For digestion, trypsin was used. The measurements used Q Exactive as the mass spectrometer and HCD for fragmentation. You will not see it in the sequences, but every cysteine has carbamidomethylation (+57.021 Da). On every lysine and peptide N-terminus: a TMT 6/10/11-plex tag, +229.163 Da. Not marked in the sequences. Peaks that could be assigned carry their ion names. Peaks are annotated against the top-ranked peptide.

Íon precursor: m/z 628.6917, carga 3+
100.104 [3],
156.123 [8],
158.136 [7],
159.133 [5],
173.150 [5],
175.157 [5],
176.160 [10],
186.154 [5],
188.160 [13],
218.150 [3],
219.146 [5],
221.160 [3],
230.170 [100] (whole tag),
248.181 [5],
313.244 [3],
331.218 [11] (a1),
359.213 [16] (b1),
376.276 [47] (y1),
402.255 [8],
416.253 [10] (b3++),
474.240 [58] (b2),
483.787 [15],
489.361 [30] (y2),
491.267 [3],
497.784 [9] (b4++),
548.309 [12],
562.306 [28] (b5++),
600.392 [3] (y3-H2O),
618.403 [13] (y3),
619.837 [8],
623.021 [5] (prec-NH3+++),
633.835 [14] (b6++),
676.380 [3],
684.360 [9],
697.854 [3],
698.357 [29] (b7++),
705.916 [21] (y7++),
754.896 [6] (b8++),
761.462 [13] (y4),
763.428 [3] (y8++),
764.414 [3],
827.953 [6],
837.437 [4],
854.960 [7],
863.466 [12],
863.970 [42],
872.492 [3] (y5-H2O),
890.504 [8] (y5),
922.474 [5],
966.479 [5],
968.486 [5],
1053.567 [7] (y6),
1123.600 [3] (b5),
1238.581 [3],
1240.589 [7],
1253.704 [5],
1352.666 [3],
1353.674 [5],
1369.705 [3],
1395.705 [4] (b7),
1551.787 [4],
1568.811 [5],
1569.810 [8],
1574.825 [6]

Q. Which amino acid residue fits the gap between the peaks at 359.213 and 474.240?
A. The gap is 115.027, which matches aspartate (D), residue mass 115.027.

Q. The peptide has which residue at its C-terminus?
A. K (lysine).

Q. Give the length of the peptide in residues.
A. It has 9 residues.

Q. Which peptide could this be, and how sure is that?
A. EDKYEE(me)EIK
Probability: 0.90
Alternatives: n/a

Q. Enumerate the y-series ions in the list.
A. y1, y2, y3, y4, y5, y6, y7 and y8.

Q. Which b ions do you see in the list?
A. b1, b2, b3, b4, b5, b6, b7 and b8.

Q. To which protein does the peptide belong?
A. Tropomyosin beta chain (Tpm2, P58774), residues 218 to 226 (other genes whose proteins hold it: 4).

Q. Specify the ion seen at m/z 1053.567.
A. The peak at m/z 1053.567 is y6: the last 6 residues (YEEEIK), charge 1+.